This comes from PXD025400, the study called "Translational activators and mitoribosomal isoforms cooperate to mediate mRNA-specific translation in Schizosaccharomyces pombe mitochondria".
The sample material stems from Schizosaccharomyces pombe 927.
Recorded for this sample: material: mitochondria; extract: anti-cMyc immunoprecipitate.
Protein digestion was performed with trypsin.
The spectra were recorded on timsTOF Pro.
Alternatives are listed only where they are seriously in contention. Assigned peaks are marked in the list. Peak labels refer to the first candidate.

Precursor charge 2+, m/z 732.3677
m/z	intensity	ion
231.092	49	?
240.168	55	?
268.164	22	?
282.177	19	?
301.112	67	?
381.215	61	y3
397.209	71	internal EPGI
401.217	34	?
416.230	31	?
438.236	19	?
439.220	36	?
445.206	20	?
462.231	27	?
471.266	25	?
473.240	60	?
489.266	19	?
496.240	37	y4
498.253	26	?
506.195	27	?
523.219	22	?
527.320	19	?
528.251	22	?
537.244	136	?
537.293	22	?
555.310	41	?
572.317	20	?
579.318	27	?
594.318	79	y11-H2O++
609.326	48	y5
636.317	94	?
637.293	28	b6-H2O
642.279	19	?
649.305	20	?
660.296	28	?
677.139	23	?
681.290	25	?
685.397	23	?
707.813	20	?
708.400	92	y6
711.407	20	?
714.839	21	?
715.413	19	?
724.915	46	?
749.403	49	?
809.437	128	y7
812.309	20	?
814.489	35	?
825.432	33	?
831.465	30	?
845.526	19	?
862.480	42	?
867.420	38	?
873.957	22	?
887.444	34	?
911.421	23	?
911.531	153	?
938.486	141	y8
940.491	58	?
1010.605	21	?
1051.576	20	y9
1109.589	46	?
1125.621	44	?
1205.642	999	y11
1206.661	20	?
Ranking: {"EEPGIETVLDFSK": "very high, 99%"}
Modified residues: none
Error: +1.2 ppm
Matched intensity: 47%
Cleavages seen: 8 of 12
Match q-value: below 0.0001
Measured neutral mass: 1462.721 Da